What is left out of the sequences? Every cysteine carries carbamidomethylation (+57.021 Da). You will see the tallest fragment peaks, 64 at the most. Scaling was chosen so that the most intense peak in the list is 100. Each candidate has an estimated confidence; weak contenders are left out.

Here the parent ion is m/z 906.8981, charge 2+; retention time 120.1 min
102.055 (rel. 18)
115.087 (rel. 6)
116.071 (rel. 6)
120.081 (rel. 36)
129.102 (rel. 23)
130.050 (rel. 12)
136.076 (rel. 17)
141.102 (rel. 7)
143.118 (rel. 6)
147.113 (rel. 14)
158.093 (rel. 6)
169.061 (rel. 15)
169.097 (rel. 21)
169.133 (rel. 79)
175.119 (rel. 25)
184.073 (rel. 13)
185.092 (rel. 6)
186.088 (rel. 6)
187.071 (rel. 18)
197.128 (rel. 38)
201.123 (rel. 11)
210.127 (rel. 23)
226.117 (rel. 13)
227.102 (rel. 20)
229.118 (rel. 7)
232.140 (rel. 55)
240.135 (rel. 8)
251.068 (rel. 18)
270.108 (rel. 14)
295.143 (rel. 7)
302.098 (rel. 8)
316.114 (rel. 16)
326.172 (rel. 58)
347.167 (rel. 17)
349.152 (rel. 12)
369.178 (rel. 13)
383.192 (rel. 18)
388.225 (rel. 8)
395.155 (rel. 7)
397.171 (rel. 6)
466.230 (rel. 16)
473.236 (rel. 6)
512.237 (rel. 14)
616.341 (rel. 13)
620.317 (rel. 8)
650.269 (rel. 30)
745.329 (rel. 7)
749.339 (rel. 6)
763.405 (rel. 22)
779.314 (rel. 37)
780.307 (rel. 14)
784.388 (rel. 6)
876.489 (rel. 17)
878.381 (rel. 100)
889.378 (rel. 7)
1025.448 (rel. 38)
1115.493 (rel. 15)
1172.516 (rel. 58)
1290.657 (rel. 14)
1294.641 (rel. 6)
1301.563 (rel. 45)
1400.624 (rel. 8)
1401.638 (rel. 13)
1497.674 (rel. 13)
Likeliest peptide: EGEPVEFFVETSDDGR (confidence 99%)
Modified residues: none
Elemental formula: C78H113N19O31
Precursor mass error: -1.8 ppm
Cleavages seen: 12 of 15
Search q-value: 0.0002
Measured neutral mass: 1811.782 Da
Peaks accounted for: 102.055 (a1) | 120.081 (F immonium) | 158.093 (y1-NH3) | 169.061 (b2-H2O) | 169.133 (internal-PV-CO) | 175.119 (y1) | 187.071 (b2) | 197.128 (internal-PV) | 201.123 (internal-VE-CO) | 227.102 (internal-EP) | 229.118 (internal-VE) | 232.140 (y2) | 295.143 (internal-FF) | 316.114 (b3) | 326.172 (internal-EPV) | 347.167 (y3) | 383.192 (internal-GEPV) | 395.155 (b4-H2O) | 473.236 (internal-PVEF) | 512.237 (b5) | 650.269 (y6) | 749.339 (y13++) | 779.314 (y7) | 878.381 (y8) | 1025.448 (y9) | 1172.516 (y10) | 1301.563 (y11) | 1400.624 (y12) | 1401.638 (y12 iso1) | 1497.674 (y13)

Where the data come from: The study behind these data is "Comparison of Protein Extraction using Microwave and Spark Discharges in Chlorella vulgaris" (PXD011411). The sample analysed here came from Chlorella vulgaris. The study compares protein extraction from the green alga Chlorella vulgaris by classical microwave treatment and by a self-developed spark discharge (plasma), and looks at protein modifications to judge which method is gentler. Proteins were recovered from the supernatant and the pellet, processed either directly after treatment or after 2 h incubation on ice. Experimental condition: material: whole cells; treatment: spark discharge; extract: pellet; time: directly processed. The proteins had been digested by trypsin. MS2 spectra: HCD, acquired on Q Exactive.